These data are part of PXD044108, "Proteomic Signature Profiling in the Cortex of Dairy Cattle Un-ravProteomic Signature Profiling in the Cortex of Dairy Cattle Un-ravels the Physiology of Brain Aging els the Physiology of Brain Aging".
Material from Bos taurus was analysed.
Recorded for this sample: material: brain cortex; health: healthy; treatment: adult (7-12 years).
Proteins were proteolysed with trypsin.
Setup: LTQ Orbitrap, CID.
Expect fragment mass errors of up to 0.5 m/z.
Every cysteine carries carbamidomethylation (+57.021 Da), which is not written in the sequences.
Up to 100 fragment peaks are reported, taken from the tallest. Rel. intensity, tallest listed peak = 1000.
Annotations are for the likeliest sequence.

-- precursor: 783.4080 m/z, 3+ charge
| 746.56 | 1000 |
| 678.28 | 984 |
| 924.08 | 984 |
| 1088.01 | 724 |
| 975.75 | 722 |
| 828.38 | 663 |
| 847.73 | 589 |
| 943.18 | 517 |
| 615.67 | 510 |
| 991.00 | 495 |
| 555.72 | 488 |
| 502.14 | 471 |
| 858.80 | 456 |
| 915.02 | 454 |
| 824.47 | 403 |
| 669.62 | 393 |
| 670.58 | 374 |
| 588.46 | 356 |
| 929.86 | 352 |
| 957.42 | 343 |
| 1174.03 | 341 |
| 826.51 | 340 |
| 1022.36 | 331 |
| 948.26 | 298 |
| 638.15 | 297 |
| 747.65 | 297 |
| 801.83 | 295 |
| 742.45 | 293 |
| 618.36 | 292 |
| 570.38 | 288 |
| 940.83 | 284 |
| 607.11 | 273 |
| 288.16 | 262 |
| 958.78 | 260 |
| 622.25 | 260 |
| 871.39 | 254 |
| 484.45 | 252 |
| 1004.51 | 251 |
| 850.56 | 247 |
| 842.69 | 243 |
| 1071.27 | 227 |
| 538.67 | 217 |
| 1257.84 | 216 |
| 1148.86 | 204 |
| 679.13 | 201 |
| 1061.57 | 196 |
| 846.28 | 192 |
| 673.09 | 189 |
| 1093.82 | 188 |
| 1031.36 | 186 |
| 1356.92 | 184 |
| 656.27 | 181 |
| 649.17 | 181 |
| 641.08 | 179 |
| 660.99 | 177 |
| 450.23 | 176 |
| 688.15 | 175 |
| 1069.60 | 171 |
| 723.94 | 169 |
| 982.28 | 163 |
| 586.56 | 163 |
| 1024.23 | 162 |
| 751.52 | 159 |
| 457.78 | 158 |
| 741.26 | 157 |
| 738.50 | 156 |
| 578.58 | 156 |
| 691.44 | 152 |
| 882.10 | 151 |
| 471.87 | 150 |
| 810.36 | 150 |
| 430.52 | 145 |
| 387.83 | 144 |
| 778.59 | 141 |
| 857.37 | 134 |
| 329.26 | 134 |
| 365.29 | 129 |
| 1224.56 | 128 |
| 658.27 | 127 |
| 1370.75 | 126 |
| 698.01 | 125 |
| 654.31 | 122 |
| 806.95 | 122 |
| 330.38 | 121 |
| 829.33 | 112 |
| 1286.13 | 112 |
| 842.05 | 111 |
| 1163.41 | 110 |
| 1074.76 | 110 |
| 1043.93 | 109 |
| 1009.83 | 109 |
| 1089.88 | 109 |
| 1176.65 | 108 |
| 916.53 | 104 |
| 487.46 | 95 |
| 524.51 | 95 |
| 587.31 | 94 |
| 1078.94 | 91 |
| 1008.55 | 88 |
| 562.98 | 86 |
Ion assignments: {"615.67": "y5", "746.56": "y6", "847.73": "y7", "975.75": "y8", "1074.76": "y9", "588.46": "y10^2+", "487.46": "b8^2+", "638.15": "b11^2+", "751.52": "b13^2+", "924.08": "b16^2+", "1031.36": "b18^2+", "1088.01": "b19^2+", "484.45": "y4-18", "826.51": "b7-18", "858.80": "b15-18^2+", "1022.36": "b18-18^2+", "747.65": "y6 isotope"}
Suggested sequence: DTLEKQEESITVQTMIDVLR - 0.99
Calculated monoisotopic mass: 2347.1941 Da
Mass error: +3.4 ppm
Matched intensity: 29%
Cleavages seen: 10 of 19
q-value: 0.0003
Protein: Secernin-1 (SCRN1, P83939)
Protein positions: 240-259
Observed mass: 2347.202 Da